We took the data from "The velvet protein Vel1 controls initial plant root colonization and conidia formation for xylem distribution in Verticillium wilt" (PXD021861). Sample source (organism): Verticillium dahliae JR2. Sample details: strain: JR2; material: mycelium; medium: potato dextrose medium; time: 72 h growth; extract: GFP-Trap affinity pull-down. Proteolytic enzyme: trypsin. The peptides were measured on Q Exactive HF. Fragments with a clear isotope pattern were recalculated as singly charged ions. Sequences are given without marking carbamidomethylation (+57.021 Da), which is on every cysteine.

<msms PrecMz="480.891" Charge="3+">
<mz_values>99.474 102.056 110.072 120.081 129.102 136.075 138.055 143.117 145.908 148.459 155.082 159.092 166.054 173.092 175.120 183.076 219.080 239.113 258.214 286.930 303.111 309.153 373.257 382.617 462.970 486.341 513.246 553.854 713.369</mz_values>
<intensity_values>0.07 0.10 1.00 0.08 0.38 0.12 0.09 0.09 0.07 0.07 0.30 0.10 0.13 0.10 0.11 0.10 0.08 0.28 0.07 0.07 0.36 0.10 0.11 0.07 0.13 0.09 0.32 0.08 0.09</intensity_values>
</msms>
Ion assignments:
imm(H) 110.072
y2 303.111
y4 513.246
y2-CH4SO 239.113
y1 166.054
a1 102.056
a2 173.092
b2-H2O 183.076
y6 713.369
int. AM[Oxidation] 219.080
Proposed sequence: EAAM[Oxidation]ATHSLPIHM[Oxidation]
Probability correct: 90%
Mods: oxidation on M4 and oxidation on M13; Chemical formula: C60H97N17O20S2; Theoretical neutral mass: 1439.6537 Da; Explained intensity: 54%; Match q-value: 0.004; Source protein: Dihydrolipoyl dehydrogenase (BJF96_g10033, A0A2J8D0L6); Protein positions: 496-508; Observed mass: 1439.651 Da